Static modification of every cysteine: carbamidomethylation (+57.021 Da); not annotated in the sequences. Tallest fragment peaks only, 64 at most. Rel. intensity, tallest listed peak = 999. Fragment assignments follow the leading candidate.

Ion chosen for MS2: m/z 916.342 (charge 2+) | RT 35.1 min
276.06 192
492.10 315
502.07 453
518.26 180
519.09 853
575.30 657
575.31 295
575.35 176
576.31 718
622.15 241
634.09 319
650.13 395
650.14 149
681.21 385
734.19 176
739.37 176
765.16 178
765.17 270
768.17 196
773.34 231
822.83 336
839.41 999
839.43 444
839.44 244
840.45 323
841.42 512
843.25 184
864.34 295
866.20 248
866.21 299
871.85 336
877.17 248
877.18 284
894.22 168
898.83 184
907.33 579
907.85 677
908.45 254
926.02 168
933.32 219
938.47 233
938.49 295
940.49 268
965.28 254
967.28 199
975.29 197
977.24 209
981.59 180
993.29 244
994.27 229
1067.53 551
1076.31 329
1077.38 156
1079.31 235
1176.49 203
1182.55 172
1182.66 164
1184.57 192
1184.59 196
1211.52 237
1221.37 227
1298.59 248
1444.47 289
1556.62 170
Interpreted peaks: 575.30 y5 | 839.41 y7 | 938.49 y8 | 1067.53 y9 | 1182.55 y10 | 1556.62 y12 | 519.09 b3 | 650.13 b4 | 765.16 b5 | 894.22 b6 | 993.29 b7 | 1076.31 b8-H2O | 866.21 a6 | 965.28 a7 | 907.33 prec-H2O++ | 907.85 prec-NH3++
Proposed sequence: CDY(ph)MDEVTYGELEK
ID confidence: firm, 99%
Modifications: phosphorylation on Y3; Formula: C74H111N16O32PS2; Theoretical neutral mass: 1830.6729 Da; Intensity explained: 35%; Cleavages seen: 7 of 13; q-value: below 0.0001; From protein: Heterogeneous nuclear ribonucleoprotein U-like protein 2 (HNRNPUL2, Q1KMD3); Residues: 602-615; Protein's organism: Homo sapiens; Precursor neutral mass: 1830.669 Da

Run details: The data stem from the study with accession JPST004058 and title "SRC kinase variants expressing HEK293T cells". Sample from Homo sapiens. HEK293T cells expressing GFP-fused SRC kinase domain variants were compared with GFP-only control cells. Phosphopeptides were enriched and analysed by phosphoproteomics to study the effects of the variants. Conditions of this sample: strain: HEK293T; material: cell lysate; extract: TiO2 phosphopeptide enrichment. Enzyme used for proteolysis: trypsin.